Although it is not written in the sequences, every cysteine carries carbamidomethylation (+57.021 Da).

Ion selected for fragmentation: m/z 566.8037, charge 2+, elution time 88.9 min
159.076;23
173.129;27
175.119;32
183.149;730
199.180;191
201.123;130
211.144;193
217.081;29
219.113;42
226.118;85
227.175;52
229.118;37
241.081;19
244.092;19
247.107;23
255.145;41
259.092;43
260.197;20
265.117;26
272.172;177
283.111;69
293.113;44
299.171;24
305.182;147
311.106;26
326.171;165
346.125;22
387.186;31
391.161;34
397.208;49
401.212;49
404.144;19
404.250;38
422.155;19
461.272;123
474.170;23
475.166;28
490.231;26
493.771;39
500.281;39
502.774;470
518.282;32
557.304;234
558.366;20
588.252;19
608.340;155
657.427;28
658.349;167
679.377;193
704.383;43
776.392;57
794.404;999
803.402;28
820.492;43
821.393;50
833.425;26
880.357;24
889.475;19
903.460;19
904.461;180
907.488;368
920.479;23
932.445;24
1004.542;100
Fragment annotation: 305.18 y3 +GTK; 404.25 y4 +V; 461.27 y5 +G; 608.34 y6 +F; 679.38 y7 +A; 794.40 y8 +D; 907.49 y9 +I; 1004.54 y10 +P; 502.77 y10++; 226.12 b3 +GAP; 776.39 y8-H2O; 889.48 y9-H2O; 493.77 y10-H2O++; 159.08 int(GT); 183.15 int(PI-CO); 201.12 int(ID-CO); 211.14 int(PI); 219.11 int(AF); 229.12 int(ID); 326.17 int(PID); 391.16 int(DAFG); 397.21 int(APID)
Proposed sequence: GAPIDAFGVGTK
Posterior probability: 99%
Other possibilities: nothing close
Modifications: none
Formula: C51H81N13O16
Mass error: +0.4 ppm
Backbone bonds with an ion: 8 of 11
Source protein: Nicotinate phosphoribosyltransferase (aq_1056, O67155)
Protein's organism: Aquifex aeolicus
Order not fixed by the main ion series: G1-A2, G10-K12

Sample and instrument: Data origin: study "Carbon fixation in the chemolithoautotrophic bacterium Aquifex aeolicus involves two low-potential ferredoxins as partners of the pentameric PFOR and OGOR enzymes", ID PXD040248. Taxon: Aquifex aeolicus. Conditions of this sample: strain: VF5; material: cells; medium: SME mineral medium with thiosulfate under H2/CO2; time: late exponential phase; extract: total protein extract (5% SDS), S-Trap digestion. Proteolytic enzyme: trypsin. MS2 spectra: HCD, acquired on Q Exactive.